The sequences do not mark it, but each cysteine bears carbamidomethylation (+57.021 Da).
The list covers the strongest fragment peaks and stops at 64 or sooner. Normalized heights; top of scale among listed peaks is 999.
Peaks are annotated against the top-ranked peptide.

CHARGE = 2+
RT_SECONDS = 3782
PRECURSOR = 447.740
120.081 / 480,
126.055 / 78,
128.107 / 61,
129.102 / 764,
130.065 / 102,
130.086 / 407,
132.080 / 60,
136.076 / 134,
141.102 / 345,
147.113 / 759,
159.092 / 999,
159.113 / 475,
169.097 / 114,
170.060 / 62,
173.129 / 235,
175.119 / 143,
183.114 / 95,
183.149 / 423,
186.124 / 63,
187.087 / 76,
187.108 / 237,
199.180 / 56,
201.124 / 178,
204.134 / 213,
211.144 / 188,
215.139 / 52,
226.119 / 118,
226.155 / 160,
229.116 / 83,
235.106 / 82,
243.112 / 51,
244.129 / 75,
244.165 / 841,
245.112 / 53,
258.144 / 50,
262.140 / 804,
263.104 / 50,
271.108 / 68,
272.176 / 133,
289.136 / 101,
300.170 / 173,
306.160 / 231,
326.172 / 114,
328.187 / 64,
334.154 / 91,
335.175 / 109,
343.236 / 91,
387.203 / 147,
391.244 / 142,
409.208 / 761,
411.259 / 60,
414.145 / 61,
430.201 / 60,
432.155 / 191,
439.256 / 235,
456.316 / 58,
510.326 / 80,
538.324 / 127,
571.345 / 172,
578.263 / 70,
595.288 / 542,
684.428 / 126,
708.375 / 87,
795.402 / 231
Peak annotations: {"y1": 147.113, "y2": 262.140, "y3": 409.208, "y4": 595.288, "y5": 708.375, "y6": 795.402, "b2": 187.108, "y1-H2O": 129.102, "y1-NH3": 130.086, "y2-H2O": 244.129, "y2-NH3": 245.112, "y4-NH3": 578.263, "b2-H2O": 169.097, "a2": 159.113, "internal SI-CO": 173.129, "internal SI-H2O": 183.114, "internal SI": 201.124, "internal FD-CO": 235.106, "internal FD": 263.104, "internal IW-CO": 272.176, "internal IW": 300.170, "internal WF-CO": 306.160, "internal WF": 334.154, "internal SIW": 387.203, "imm F": 120.081, "imm W": 159.092}
Assignment: VSIWFDK (99%)
PTMs: none
Molecular formula: C44H63N9O11
Theoretical neutral mass: 893.4647 Da
Share of listed intensity explained: 61%
Backbone bonds with an ion: 6 of 6
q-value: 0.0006
Protein's organism: Treponema denticola
Precursor neutral mass: 893.465 Da
Stretches of unproven order: none
Further peaks fit a co-eluting peptide: IPLDLVPK, charge 2, m/z 447.79; its peaks: b2 211.144, y2 244.165, y3 343.236, b4 439.256, y4 456.316, y5 571.345, y6 684.428

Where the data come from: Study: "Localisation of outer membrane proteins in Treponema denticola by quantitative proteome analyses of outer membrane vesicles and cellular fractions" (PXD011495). Organism of origin: Treponema denticola ATCC 35405. Conditions of this sample: strain: ATCC 35405. Protease for the digest: trypsin. Instrument = Q Exactive.